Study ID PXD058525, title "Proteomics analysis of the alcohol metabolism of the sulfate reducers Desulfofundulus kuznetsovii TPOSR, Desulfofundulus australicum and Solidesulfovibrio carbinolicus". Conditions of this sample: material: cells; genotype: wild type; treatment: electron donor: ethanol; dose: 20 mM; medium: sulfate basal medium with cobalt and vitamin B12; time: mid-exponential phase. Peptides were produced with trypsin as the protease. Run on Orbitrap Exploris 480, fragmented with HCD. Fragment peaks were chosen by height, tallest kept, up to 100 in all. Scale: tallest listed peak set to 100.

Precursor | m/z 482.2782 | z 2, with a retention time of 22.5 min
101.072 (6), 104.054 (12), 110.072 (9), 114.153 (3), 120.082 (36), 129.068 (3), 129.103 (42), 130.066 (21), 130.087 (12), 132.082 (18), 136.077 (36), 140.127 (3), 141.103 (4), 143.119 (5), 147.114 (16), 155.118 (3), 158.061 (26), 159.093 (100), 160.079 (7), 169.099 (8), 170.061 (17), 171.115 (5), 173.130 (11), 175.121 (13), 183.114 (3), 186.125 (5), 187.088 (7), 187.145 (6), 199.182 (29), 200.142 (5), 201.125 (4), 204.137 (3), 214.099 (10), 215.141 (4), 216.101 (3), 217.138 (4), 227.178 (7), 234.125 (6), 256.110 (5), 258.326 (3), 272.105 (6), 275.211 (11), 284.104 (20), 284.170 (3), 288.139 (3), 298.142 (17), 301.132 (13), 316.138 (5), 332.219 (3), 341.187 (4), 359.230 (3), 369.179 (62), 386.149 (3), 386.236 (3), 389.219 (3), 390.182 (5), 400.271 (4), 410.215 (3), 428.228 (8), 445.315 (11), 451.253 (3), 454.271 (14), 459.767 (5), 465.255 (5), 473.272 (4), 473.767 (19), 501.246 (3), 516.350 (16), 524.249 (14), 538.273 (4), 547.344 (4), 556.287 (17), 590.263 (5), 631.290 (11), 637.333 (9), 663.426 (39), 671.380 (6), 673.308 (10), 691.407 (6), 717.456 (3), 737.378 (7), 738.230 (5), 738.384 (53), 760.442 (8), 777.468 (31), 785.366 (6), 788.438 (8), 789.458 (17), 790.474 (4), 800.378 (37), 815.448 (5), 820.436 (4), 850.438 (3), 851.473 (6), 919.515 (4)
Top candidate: WNFAGLKK 99%
Modifications: none
Elemental formula: C47H70N12O10
Mass error: +8.4 ppm
Backbone bonds with an ion: 6 of 7
Protein: Large ribosomal subunit protein uL3 (rplC, A0A4P6HMJ8)
Protein positions: 128-135
Precursor neutral mass: 962.542 Da
Fragment matches:
- 120.082: imm(F)
- 129.103: y1-H2O
- 130.087: y1-NH3
- 147.114: y1
- 159.093: imm(W)
- 275.211: y2
- 284.104: b2-NH3
- 301.132: b2
- 332.219: y6++
- 389.219: int. FAGL
- 390.182: int. NFAG
- 445.315: y4
- 473.272: precursor-H2O++
- 473.767: precursor-NH3++
- 516.350: y5
- 663.426: y6
- 760.442: y7-NH3
- 777.468: y7